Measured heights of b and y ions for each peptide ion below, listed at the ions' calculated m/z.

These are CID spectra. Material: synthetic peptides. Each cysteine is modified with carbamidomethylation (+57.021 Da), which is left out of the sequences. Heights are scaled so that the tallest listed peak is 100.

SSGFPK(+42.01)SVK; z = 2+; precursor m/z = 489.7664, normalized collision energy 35
147.113 3 y1+
175.071 8 b2+
232.093 5 b3+
246.181 1 y2+
300.689 7 y5++
333.213 8 y3+
374.224 4 y6++
379.161 31 b4+
402.734 13 y7++
446.250 7 y8++
503.319 1 y4+
600.372 100 y5+
646.320 4 b6+
747.440 7 y6+
804.461 38 y7+
832.420 3 b8+

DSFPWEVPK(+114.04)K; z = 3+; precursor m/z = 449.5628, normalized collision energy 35
203.066 8 b2+
243.655 12 y3++
293.190 7 y4++
350.135 5 b3+
357.711 1 y5++
486.303 39 y3+
499.277 100 y7++
572.811 51 y8++
585.372 6 y4+
616.327 6 y9++
633.267 2 b5+
714.414 2 y5+
762.309 16 b6+
861.378 1 b7+

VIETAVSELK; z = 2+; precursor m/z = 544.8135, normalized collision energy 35
213.160 20 b2+
260.197 2 y2+
342.202 7 b3+
389.239 5 y3+
438.737 3 y8++
443.250 5 b4+
476.271 16 y4+
495.279 2 y9++
514.287 13 b5+
575.340 22 y5+
613.356 9 b6+
646.377 10 y6+
700.388 5 b7+
747.425 24 y7+
829.430 2 b8+
876.467 100 y8+
942.514 5 b9+
989.551 2 y9+

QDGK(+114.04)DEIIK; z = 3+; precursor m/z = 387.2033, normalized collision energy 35
130.602 4 y2++
147.113 84 y1+
187.144 9 y3++
244.093 17 b2+
260.197 84 y2+
272.130 18 b4++
301.114 20 b3+
309.179 38 y5++
329.643 37 b5++
373.281 100 y3+
394.164 4 b6++
430.248 15 y6++
450.707 16 b7++
458.759 89 y7++
502.324 56 y4+
507.249 25 b8++
516.272 25 y8++
543.252 42 b4+
617.350 63 y5+
658.279 4 b5+
787.322 3 b6+
859.488 1 y6+
900.406 6 b7+

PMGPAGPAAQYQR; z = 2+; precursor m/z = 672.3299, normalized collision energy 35
229.101 4 b2+
286.122 8 b3+
303.178 2 y2+
417.217 3 y7++
445.728 4 y8++
454.212 10 b5+
466.241 10 y3+
481.246 1 y9++
511.233 24 b6+
529.773 26 y10++
558.283 100 y11++
594.299 13 y4+
608.286 1 b7+
623.803 17 y12++
665.337 11 y5+
679.323 2 b8+
736.374 2 y6+
750.360 5 b9+
833.426 65 y7+
878.419 5 b10+
890.448 47 y8+
961.485 8 y9+
1041.482 3 b11+
1058.538 22 y10+
1115.559 36 y11+
1169.541 4 b12+
1246.600 2 y12+

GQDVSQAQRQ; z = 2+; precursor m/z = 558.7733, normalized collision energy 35
186.087 20 b2+
301.114 49 b3+
303.178 84 y2+
315.670 16 y5++
400.183 56 b4+
431.236 56 y3+
466.233 36 y8++
485.739 73 b9++
502.273 47 y4+
615.273 9 b6+
630.332 20 y5+
686.310 24 b7+
717.364 100 y6+
814.369 56 b8+
816.432 18 y7+
931.459 84 y8+
970.470 22 b9+

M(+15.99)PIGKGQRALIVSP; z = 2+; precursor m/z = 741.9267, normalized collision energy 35
358.180 5 b3+
415.255 2 y4+
442.742 2 b8++
478.261 2 b9++
528.339 4 y5+
534.803 4 b10++
543.296 2 b5+
563.341 2 y11++
591.345 13 b11++
599.376 3 y6+
600.317 3 b6+
619.883 9 y12++
640.879 61 b12++
668.409 6 y13++
684.395 100 b13++
728.376 3 b7+
884.477 3 b8+
940.557 7 y9+
955.514 1 b9+
1068.598 4 b10+
1125.674 6 y11+
1181.682 3 b11+
1280.751 2 b12+

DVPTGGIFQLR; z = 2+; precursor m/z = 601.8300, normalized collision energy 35
494.782 100 y9++
563.330 3 y4+
640.330 1 b7+
733.436 1 y6+
790.457 2 y7+
988.557 4 y9+

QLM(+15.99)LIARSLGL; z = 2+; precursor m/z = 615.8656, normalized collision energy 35
189.123 9 y2+
242.150 8 b2+
302.207 6 y3+
308.692 2 y6++
365.235 3 y7++
389.239 18 y4+
421.777 5 y8++
465.266 26 b8++
495.294 11 y9++
502.269 41 b4+
521.807 59 b9++
545.341 53 y5+
550.318 100 b10++
551.836 16 y10++
686.391 11 b6+
729.462 44 y7+
842.546 39 y8+
929.524 14 b8+
989.581 29 y9+
1042.608 11 b9+
1099.629 6 b10+
1102.665 2 y10+

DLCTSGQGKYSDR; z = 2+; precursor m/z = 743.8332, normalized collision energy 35
229.118 3 b2+
290.146 4 y2+
363.182 1 y6++
377.178 20 y3+
389.149 17 b3+
427.212 2 y7++
455.723 2 y8++
490.197 6 b4+
499.239 7 y9++
540.241 55 y4+
549.762 13 y10++
577.229 2 b5+
599.264 2 b11++
629.778 87 y11++
634.250 3 b6+
656.777 2 b12++
668.336 11 y5+
686.320 95 y12++
725.358 100 y6+
762.309 5 b7+
819.330 5 b8+
853.416 15 y7+
910.438 46 y8+
947.425 4 b9+
997.470 53 y9+
1098.517 51 y10+
1110.488 12 b10+
1197.521 5 b11+
1258.548 6 y11+
1312.547 27 b12+

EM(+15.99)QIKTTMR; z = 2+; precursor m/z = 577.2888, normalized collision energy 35
175.119 6 y1+
277.085 6 b2+
306.159 6 y2+
323.665 12 b5++
405.144 12 b3+
407.207 25 y3+
439.250 12 y7++
490.233 12 b8++
508.255 100 y4+
512.768 50 y8++
518.228 19 b4+
636.350 100 y5+
749.434 44 y6+
877.492 38 y7+
979.459 6 b8+

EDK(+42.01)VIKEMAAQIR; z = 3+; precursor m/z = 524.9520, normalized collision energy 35
175.119 5 y1+
208.095 2 b3++
244.153 9 y4++
245.077 2 b2+
279.672 10 y5++
288.203 15 y2+
345.192 12 y6++
378.219 3 b6++
409.713 4 y7++
415.182 6 b3+
416.262 35 y3+
442.740 7 b7++
473.761 80 y8++
487.299 93 y4+
508.260 14 b8++
514.251 8 b4+
530.303 18 y9++
543.779 10 b9++
558.336 100 y5+
579.297 4 b10++
579.837 36 y10++
627.335 12 b5+
643.326 6 b11++
664.890 12 y11++
689.376 17 y6+
699.869 5 b12++
722.403 3 y12++
755.430 2 b6+
818.419 13 y7+
884.472 5 b7+
1015.513 1 b8+

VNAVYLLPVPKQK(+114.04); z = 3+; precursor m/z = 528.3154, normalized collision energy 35
214.119 11 b2+
261.156 2 y1+
285.156 11 b3+
307.685 26 y4++
357.219 2 y5++
384.224 10 b4+
389.214 1 y2+
405.745 96 y6++
462.287 20 y7++
517.309 3 y3+
518.829 11 y8++
547.287 2 b5+
600.361 66 y9++
614.362 100 y4+
649.895 16 y10++
660.372 28 b6+
685.414 43 y11++
713.430 3 y5+
742.435 14 y12++
773.456 30 b7+
810.483 43 y6+
870.508 7 b8+
923.567 2 y7+
969.577 4 b9+